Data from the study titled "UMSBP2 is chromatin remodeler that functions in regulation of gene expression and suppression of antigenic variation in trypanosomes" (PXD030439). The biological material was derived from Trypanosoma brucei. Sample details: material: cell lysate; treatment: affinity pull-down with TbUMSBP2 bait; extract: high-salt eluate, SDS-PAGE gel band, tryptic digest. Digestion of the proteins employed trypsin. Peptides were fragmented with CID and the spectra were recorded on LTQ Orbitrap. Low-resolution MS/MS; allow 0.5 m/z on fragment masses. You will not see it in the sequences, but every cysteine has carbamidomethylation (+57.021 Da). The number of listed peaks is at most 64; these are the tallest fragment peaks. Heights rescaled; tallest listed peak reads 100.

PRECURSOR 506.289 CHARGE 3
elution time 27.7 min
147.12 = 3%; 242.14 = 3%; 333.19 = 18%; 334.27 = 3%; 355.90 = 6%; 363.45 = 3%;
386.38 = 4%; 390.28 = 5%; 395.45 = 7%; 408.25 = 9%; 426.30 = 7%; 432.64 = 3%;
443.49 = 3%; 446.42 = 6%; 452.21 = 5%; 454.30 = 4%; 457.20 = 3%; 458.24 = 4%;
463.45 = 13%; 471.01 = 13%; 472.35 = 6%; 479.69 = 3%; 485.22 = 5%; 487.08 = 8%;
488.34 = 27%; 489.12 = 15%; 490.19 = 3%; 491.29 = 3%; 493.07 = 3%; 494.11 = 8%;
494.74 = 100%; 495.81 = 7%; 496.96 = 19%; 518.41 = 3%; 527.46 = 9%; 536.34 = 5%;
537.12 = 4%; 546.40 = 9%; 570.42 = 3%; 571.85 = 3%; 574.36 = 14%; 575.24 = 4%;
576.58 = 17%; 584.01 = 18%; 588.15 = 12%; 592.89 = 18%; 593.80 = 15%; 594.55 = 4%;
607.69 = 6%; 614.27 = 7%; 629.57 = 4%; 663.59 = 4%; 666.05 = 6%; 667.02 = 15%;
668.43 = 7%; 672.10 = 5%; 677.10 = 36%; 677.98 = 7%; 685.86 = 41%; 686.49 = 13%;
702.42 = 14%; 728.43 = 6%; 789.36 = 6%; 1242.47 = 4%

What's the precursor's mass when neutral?
1515.845 Da, from (m/z − 1.00728) × 3.

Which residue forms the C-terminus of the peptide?
K (lysine).

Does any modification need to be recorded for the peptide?
None to report.

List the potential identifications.
KALLTSNSQQLWK - very strong

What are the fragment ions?
147.12 (y1+), 333.19 (y2+), 395.45 (y6++), 408.25 (b8++ or b4-H2O+), 426.30 (b4+), 446.42 (y3+), 452.21 (y7++), 463.45 (b9-H2O++), 472.35 (b9++), 527.46 (b5+ or b10-H2O++), 536.34 (b10++), 546.40 (y9++), 574.36 (y4+), 575.24 (y4+ M+1), 584.01 (b11-H2O++), 592.89 (b11++), 614.27 (b6+), 677.10 (b12-H2O++), 685.86 (b12++), 702.42 (y5+), 728.43 (b7+), 789.36 (y6+)